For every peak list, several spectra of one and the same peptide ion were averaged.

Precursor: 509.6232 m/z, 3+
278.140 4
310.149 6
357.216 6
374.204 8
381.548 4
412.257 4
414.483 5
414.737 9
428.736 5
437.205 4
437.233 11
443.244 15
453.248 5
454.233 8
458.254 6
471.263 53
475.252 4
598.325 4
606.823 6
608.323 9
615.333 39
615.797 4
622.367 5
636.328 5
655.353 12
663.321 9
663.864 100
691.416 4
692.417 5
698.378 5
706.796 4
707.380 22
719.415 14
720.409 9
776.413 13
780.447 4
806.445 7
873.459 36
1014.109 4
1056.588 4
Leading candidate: LSPSLRPPAHPQAR (99%)
Modifications: none | Monoisotopic mass: 1525.8477 Da | Share of listed intensity explained: 70% | Bond coverage: 8 of 13
Identified fragments: {"internal SLR": 357.216, "y3": 374.204, "y8 2+": 437.233, "y4-H2O": 453.248, "y4-NH3": 454.233, "y4": 471.263, "y11-NH3 2+": 606.823, "y5": 608.323, "y11 2+": 615.333, "y12-NH3 2+": 655.353, "y12 2+": 663.864, "y13-H2O 2+": 698.378, "y13 2+": 707.380, "y7": 776.413, "y8": 873.459, "b10": 1056.588}

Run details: Species sampled: Zea mays. Precursors were fragmented using CID.